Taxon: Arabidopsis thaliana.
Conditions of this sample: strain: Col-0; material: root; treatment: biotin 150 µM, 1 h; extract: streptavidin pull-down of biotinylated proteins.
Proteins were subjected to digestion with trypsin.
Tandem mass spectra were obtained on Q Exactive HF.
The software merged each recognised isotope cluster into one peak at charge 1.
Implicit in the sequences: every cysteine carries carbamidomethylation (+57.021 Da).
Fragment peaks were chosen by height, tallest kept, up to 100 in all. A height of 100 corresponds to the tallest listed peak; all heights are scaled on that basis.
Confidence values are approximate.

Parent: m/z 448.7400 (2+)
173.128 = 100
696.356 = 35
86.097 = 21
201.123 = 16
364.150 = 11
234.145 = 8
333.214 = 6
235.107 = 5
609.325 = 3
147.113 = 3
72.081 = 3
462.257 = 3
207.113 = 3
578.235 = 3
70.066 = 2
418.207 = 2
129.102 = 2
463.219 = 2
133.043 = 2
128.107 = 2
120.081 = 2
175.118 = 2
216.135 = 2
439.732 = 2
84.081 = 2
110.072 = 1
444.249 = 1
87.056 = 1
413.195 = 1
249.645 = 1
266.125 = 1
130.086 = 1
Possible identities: not identified